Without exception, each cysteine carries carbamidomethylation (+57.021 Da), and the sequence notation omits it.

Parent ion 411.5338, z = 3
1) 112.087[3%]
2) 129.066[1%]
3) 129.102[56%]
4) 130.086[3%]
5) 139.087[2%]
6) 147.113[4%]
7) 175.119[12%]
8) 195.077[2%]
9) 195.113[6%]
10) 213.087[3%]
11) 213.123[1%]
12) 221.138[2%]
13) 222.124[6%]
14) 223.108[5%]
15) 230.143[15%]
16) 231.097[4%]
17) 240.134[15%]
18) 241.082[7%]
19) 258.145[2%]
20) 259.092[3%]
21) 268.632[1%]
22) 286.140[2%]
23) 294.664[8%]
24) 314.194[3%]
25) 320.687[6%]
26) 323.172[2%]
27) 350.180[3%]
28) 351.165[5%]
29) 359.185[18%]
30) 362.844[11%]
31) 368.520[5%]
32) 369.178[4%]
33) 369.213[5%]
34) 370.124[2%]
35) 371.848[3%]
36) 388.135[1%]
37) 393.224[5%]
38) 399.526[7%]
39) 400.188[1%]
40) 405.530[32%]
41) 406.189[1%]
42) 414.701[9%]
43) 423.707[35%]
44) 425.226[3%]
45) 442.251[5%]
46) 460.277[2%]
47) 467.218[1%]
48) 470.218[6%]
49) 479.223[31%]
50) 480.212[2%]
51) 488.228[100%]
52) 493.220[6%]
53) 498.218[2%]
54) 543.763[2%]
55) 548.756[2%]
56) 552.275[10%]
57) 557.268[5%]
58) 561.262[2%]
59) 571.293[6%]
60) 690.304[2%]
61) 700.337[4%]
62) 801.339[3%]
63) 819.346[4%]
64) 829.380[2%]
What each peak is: 175.119 -> y1 +R | 230.143 -> y3(2+) +QR | 294.664 -> y4(2+) +E | 359.185 -> y5(2+) +E | 423.707 -> y6(2+) +E | 488.228 -> y7(2+) +E | 552.275 -> y8(2+) +K | 368.520 -> y8(3+) | 258.145 -> b2 +EK | 314.194 -> y2-NH3 | 442.251 -> y3-NH3 | 571.293 -> y4-NH3 | 700.337 -> y5-NH3 | 350.180 -> y5-H2O(2+) | 829.380 -> y6-NH3 | 414.701 -> y6-H2O(2+) | 479.223 -> y7-H2O(2+) | 543.763 -> y8-NH3(2+) | 240.134 -> b2-H2O | 369.178 -> b3-H2O | 498.218 -> b4-H2O | 405.530 -> prec-H2O(3+) | 231.097 -> internal-EE-CO | 241.082 -> internal-EE-H2O | 259.092 -> internal-EE | 370.124 -> internal-EEE-H2O | 388.135 -> internal-EEE | 112.087 -> imm(R-NH3)
Possible identities:
1. EKEEEEQRR	probable, 90%
Elemental formula: C48H81N17O21
Calculated monoisotopic mass: 1231.5793 Da
Matched intensity: 66%
Precursor neutral mass: 1231.580 Da
Residues whose order the peaks leave open: Q7-R8

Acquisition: Source species: Homo sapiens. Conditions of this sample: clinical group: histologically normal; time: adult; material: ovary; extract: SDS-PAGE gel protein fractionation; method: gel fractionation, LTQ Orbitrap Elite; fraction: 06. Protease: trypsin. The spectra were recorded with HCD fragmentation.